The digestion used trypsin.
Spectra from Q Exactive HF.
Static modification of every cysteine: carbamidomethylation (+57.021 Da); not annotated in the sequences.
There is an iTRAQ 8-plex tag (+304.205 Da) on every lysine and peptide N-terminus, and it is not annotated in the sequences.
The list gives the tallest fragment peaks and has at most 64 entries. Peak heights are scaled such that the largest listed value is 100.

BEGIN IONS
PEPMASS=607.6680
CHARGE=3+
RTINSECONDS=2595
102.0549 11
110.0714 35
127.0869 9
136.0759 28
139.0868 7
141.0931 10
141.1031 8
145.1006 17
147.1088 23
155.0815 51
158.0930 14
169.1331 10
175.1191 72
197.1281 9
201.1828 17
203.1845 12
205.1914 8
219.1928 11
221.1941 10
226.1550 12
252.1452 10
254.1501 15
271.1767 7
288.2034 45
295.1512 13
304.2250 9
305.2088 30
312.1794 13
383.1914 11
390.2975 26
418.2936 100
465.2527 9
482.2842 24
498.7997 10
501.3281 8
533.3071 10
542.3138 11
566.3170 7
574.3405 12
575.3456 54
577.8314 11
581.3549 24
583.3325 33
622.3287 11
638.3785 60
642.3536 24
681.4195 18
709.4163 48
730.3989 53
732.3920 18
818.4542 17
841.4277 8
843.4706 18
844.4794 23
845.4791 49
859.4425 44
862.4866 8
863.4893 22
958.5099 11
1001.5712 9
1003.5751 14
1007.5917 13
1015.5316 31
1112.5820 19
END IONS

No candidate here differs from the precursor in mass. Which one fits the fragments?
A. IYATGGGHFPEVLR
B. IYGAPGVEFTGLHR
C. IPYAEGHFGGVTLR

(B)
For the b and y ions, the match counts are 4 for A, 14 for B and 3 for C.

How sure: 99%
Fragment assignments: 102.05 [imm E], 110.07 [imm H], 127.09 [int(PG-CO)], 136.08 [imm Y], 155.08 [int(PG)], 158.09 [y(1)-NH3], 175.12 [y(1)], 254.15 [int(PGV)], 295.15 [y(2)-NH3], 312.18 [y(2)], 383.19 [int(PGVE)], 390.30 [a(1)], 418.29 [b(1)], 465.25 [y(4)-NH3], 482.28 [y(4)], 581.35 [b(2)], 583.33 [y(5)], 638.38 [b(3)], 681.42 [a(4)], 709.42 [b(4)], 730.40 [y(6)], 841.43 [y(7)-H2O], 845.48 [b(6)-H2O], 859.44 [y(7)], 863.49 [b(6)], 958.51 [y(8)], 1015.53 [y(9)], 1112.58 [y(10)]